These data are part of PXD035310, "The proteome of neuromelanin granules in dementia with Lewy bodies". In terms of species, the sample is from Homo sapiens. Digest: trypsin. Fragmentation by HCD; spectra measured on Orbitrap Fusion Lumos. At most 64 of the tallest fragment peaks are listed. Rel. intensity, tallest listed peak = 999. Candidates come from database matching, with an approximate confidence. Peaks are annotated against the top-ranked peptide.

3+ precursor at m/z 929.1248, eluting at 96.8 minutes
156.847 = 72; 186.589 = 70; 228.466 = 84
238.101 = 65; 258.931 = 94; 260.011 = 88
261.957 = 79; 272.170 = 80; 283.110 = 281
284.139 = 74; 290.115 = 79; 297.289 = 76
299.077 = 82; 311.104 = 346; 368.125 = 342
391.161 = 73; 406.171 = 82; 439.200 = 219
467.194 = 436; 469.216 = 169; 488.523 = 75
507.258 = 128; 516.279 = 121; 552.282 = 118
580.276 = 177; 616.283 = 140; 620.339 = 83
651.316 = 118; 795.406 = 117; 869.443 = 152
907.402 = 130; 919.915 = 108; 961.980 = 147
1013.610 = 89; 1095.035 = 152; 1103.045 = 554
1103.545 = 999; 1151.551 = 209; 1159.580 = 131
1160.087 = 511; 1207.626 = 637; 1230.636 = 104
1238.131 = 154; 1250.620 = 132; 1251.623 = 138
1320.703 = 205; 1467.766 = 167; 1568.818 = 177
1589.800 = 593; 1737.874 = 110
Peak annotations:
y4 507.258
y5 +L 620.339
y10 1151.551
y11 +V 1250.620
y15 1737.874
y15++ 869.443
y17++ +NA 961.980
y19++ +PW 1103.545
y20++ +L 1160.087
y22++ +GV 1238.131
b2 +M[Oxidation]Y 311.104
b3 +G 368.125
b4 +V 467.194
b5 +L 580.276
y2-NH3 290.115
y19-NH3++ 1095.035
b5-CH4SO 516.279
a2 283.110
a4 439.200
a5 552.282
internal PW 284.139
internal PWNA 469.216
internal PWNAF 616.283
y11 isotope 1251.623
Likeliest peptide: M[Oxidation]YGVLPWNAFPGK[Carboxymethyl]VC[Carbamidomethyl]GSNLLSIC[Carbamidomethyl]K (prob. 0.35)